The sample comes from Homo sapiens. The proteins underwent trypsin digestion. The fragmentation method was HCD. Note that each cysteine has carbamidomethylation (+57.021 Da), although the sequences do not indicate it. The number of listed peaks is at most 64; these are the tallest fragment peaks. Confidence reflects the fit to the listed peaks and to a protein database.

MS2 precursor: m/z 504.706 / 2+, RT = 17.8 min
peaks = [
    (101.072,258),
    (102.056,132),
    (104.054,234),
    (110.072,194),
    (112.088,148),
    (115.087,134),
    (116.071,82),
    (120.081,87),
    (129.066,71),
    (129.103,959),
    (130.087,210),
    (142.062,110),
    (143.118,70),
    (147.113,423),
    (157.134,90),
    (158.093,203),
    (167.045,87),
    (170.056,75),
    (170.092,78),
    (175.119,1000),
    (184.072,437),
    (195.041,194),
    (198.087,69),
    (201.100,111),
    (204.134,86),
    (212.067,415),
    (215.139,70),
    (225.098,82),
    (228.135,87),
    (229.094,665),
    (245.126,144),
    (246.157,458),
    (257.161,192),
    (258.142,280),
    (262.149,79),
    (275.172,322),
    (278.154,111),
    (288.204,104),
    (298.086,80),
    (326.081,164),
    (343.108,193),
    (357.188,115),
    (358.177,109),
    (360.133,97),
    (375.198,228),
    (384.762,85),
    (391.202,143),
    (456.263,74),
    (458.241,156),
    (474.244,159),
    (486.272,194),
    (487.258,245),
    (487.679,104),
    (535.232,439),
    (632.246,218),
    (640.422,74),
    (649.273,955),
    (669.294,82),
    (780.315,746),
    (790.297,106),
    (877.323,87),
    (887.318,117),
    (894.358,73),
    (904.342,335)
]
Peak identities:
175.12 y1
246.16 y2
375.20 y3
535.23 y4
649.27 y5
780.32 y6
894.36 y7
229.09 b2
360.13 b3
158.09 y1-NH3
357.19 y3-H2O
358.18 y3-NH3
632.25 y5-NH3
877.32 y7-NH3
212.07 b2-NH3
343.11 b3-NH3
201.10 a2
102.06 imm(E)
104.05 imm(M)
112.09 imm(R-NH3)
Peptide call: NNMNCEAR
Conf.: firm
Modifications: only the fixed ones; Formula: C36H61N15O15S2; Cleavages seen: 7 of 7; Protein: Protein Njmu-R1 (C17orf75, Q9HAS0); Species: Homo sapiens